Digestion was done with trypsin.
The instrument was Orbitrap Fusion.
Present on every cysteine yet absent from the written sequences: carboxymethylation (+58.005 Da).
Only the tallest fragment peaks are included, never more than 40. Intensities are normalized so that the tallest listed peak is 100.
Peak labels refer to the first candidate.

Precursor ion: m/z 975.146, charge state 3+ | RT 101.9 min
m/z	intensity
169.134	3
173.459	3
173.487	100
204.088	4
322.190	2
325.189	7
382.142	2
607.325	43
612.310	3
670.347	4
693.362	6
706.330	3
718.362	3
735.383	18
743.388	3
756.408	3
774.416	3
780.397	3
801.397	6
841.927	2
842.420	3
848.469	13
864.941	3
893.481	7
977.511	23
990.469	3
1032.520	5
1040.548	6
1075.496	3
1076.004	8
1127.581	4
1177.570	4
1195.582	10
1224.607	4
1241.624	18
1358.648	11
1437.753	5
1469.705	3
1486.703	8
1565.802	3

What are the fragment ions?
m/z 322.190: y2 +FR
m/z 607.325: y5 +PST
m/z 735.383: y6 +Q
m/z 848.469: y7 +I
m/z 977.511: y8 +E
m/z 1195.582: y9 +W[Dioxidation]
m/z 1358.648: y10 +Y
m/z 1486.703: y11 +Q
m/z 841.927: y13++ +PV
m/z 693.362: b7
m/z 780.397: b8 +S
m/z 893.481: b9 +L
m/z 1040.548: b10 +F
m/z 1127.581: b11 +S
m/z 1241.624: b12 +N
m/z 1437.753: b14 +PV
m/z 1565.802: b15 +Q
m/z 864.941: b16++ +Y
m/z 718.362: y6-NH3
m/z 1177.570: y9-H2O
m/z 1224.607: b12-NH3
m/z 612.310: b12-H2O++
m/z 325.189: internal PVQ
m/z 382.142: internal YW[Dioxidation]

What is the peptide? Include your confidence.
KASYSGVSLFSNPVQYW[Dioxidation]EIQPSTFR
Match confidence: probable

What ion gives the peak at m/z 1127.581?
m/z 1127.581 is assigned as b11, that is, the first 11 residues (KASYSGVSLFS), charge 1+.